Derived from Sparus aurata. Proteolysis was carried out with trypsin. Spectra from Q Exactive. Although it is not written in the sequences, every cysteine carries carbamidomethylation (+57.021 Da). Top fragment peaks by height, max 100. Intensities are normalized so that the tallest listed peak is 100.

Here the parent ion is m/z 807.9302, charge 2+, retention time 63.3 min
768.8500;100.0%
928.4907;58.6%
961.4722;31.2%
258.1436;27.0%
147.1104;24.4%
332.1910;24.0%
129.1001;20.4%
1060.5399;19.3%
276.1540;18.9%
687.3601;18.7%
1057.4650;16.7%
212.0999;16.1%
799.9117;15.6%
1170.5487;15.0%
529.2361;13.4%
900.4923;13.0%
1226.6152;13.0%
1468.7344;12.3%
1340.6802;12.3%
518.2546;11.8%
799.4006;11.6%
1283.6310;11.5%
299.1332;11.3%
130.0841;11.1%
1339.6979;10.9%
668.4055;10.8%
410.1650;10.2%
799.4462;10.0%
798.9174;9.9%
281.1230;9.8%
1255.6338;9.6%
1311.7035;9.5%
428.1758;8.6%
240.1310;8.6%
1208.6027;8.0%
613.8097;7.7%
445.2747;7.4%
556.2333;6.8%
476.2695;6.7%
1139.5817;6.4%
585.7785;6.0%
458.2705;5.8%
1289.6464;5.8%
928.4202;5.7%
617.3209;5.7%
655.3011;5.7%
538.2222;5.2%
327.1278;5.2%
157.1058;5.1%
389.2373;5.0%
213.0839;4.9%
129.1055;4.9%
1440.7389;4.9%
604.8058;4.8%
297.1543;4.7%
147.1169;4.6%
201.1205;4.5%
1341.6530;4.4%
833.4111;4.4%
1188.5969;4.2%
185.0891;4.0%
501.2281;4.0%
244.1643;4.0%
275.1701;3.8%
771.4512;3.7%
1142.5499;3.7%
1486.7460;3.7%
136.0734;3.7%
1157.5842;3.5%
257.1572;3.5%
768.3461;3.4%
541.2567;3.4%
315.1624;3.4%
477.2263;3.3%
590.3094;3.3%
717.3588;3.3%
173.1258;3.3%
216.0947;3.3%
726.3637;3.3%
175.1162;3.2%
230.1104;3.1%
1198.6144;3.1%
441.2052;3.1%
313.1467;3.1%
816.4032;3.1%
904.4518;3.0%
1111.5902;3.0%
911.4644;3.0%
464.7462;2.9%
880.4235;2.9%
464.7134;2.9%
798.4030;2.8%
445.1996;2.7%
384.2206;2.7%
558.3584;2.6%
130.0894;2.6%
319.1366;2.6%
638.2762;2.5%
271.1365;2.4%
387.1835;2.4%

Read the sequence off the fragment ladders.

The 2+ precursor ion, m/z 807.9302, has neutral mass 1613.846 Da.

Starting from water plus a proton (19.018), the y series reads from the C-terminus:
y1 147.1104: +128.0926 = K
y2 276.1540: +129.0436 = E
y3 389.2373: +113.0833 = L/I
y4 476.2695: +87.0322 = S
y5 590.3094: +114.0399 = N
y6 687.3601: +97.0507 = P
y7 816.4032: +129.0431 = E
y9 1060.5399: +244.1367 = a gap (could be F + P, or L/I + M, in either order)
y10 1157.5842: +97.0443 = P
The last y ion falls 457.27 short of MH+, which corresponds to an unread stretch

In the b series, reading runs from the N-terminus and begins at a proton (1.007):
b 458.2705: +457.2632 = an unread stretch
b 668.4055: +210.1350 = a gap (could be L/I + P, in either order)
b 799.4462: +131.0407 = M
b 928.4907: +129.0445 = E
b 1139.5817: +211.0910 = a gap (could be N + P, in either order)
b 1226.6152: +87.0335 = S
b 1339.6979: +113.0827 = L/I
b 1468.7344: +129.0365 = E
Gap between the last b ion and the whole peptide (MH+, less water): 128.11 = K

b 668.4055 plus y 1060.5399 differs from the neutral mass plus two protons by 113.08 = L/I

Putting the steps together: [457.2632 Da]PLMEPNSLEK. This is not a full sequence. I and L are not distinguished.

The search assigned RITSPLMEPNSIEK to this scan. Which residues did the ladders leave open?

The gap of 457.2632 is RITS, calculated 457.265.
The whole peptide comes to 1613.845 Da, against 1613.846 measured.

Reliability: 0.99
Ion assignments:
  147.1104 y_1 +K
  276.1540 y_2 +E
  389.2373 y_3 +I
  476.2695 y_4 +S
  590.3094 y_5 +N
  687.3601 y_6 +P
  816.4032 y_7 +E
  1060.5399 y_9 +LM
  1157.5842 y_10 +P
  458.2705 b_4
  668.4055 b_6 +PL
  799.4462 b_7 +M
  928.4907 b_8 +E
  464.7462 b_8²⁺
  1139.5817 b_10 +PN
  1226.6152 b_11 +S
  613.8097 b_11²⁺
  1339.6979 b_12 +I
  1468.7344 b_13 +E
  129.1001 y_1-H2O
  130.0841 y_1-NH3
  258.1436 y_2-H2O
  798.4030 y_7-H2O
  1440.7389 y_13-H2O
  911.4644 b_8-NH3
  1208.6027 b_11-H2O
  604.8058 b_11-H2O²⁺
  726.3637 b_13-NH3²⁺
  771.4512 a_7
  900.4923 a_8
  1111.5902 a_10
  1198.6144 a_11
  1311.7035 a_12
  798.9174 parent-H2O²⁺
  281.1230 internal PNS-H2O
  297.1543 internal NSI-H2O
  299.1332 internal PNS
  315.1624 internal NSI
  428.1758 internal EPNS
  541.2567 internal PNSIE